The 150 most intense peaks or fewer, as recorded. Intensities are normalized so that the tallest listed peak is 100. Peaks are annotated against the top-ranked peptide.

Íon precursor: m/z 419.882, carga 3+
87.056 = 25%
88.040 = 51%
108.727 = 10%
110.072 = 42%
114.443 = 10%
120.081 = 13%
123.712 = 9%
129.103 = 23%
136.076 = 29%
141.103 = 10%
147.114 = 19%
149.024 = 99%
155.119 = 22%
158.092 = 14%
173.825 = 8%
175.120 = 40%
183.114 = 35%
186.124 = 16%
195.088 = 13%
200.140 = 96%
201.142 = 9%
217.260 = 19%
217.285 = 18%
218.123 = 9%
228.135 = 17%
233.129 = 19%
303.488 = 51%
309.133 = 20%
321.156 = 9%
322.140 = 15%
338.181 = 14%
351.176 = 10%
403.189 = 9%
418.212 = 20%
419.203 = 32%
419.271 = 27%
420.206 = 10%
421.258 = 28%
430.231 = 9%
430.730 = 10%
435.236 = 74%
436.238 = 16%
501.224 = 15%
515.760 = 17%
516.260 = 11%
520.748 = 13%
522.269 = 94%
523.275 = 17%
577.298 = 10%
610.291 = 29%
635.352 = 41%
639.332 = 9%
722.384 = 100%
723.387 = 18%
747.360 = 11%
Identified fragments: a1 (87.056), imm(H) (110.072), imm(Y) (136.076), y1-NH3 (158.092), y1 (175.120), int GH (195.088), a2 (200.140), a2 M+1 (201.142), y3^2 (218.123), b2 (228.135), int NGH (309.133), y2-NH3 (321.156), y2 (338.181), y3-NH3 (418.212), y7^2 (430.231), y7^2 M+1 (430.730), y3 (435.236), y3 M+1 (436.238), y9^2 (515.760), y9^2 M+1 (516.260), y4 (522.269), y4 M+1 (523.275), y5 (635.352), y6 (722.384), y6 M+1 (723.387)
Candidates, best first:
#1 NLNGHSISPYR [99%]
Mods: none; Formula: C54H84N18O17; Calculated monoisotopic mass: 1256.6262 Da; Share of listed intensity explained: 54%; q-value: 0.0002; Protein's organism: Drosophila melanogaster; Order not fixed by the main ion series: N1-L2, N3-G4

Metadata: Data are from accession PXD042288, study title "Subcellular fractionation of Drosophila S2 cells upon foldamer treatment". Source species: Drosophila melanogaster. Cells were separated with a subcellular protein fractionation kit with an adapted MNase step, then digested by iST with SP3. Peptides were run on nanoLC C18 with a 50-min gradient and DDA on a Q Exactive HF or Orbitrap Exploris 480. Recorded for this sample: material: cultured cells; medium: Schneider's Drosophila medium; time: 48 h. For digestion, trypsin was used. Instrument = Q Exactive HF; fragmentation = HCD.